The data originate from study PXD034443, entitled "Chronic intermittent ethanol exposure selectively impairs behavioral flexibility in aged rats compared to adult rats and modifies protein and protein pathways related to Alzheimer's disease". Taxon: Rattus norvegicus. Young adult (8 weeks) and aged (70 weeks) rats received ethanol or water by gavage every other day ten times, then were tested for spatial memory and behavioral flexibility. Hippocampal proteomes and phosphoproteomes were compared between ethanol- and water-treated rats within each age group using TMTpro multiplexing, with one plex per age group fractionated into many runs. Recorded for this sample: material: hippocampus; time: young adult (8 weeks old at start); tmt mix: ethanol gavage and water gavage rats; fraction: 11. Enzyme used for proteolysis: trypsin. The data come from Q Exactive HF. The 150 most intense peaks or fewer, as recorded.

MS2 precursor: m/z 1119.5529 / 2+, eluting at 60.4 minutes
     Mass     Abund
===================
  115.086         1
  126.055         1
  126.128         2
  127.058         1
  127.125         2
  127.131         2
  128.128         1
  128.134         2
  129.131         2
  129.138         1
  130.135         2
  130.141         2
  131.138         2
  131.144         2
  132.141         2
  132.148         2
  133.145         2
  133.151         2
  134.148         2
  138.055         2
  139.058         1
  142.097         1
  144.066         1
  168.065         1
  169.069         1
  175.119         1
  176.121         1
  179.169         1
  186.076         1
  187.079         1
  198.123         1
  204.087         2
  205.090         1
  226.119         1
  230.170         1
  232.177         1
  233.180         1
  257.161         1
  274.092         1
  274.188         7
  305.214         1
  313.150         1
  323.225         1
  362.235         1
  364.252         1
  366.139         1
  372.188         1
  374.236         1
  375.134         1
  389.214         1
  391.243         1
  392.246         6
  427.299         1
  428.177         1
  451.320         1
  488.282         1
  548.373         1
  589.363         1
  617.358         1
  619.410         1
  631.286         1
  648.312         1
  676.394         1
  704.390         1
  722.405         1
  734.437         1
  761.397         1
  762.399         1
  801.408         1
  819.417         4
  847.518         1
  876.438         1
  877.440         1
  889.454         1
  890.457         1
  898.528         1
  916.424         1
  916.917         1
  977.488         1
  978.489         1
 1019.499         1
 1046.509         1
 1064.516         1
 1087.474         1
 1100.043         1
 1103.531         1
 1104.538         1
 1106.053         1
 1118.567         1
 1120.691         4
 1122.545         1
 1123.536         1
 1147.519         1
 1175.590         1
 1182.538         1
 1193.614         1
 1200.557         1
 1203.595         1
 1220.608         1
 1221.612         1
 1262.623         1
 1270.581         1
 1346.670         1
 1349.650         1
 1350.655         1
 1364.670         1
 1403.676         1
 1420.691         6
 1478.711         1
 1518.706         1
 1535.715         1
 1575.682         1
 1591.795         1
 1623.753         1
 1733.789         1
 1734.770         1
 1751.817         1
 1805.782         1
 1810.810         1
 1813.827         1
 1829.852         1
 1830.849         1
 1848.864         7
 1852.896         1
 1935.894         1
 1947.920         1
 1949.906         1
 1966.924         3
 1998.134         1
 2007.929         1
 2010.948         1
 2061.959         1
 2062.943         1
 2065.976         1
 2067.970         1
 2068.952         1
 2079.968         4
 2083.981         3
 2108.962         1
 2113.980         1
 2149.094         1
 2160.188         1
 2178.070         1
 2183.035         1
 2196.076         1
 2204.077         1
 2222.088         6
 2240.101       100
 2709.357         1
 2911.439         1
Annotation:
y1 +R: 175.119
y2 +V: 274.188
y3 +D: 389.214
y4 +V: 488.282
y5 +C[Carbamidomethyl]: 648.312
y6 +I: 761.397
y7 +Q: 889.454
b1 +[TMTpro]-S: 392.246
b3 +PQ: 617.358
b4 +S: 704.390
b5 +N[Deamidated]: 819.417
b6 +G: 876.438
b7 +T: 977.488
b8 +S: 1064.516
b10 +GV: 1220.608
b11 +E: 1349.650
y2-NH3: 257.161
y3-NH3: 372.188
y5-NH3: 631.286
b5-H2O: 801.408
b8-H2O: 1046.509
b9-H2O: 1103.531
b14-NH3: 1733.789
a1: 364.252
a3: 589.363
a4: 676.394
tag ion: 305.214
tag reporter: 126.128
tag reporter: 127.125
tag reporter: 127.131
tag reporter: 128.128
tag reporter: 128.134
tag reporter: 129.131
tag reporter: 129.138
tag reporter: 130.135
tag reporter: 130.141
tag reporter: 131.138
tag reporter: 131.144
tag reporter: 132.141
tag reporter: 132.148
tag reporter: 133.145
tag reporter: 133.151
tag reporter: 134.148
y1 iso1: 176.121
b9-H2O iso1: 1104.538
Candidate sequences:
1. [TMTpro]-SPQSN[Deamidated]GTSGVEQIC[Carbamidomethyl]VDVR [70%]
2. something else [30%]
Observed mass: 2237.091 Da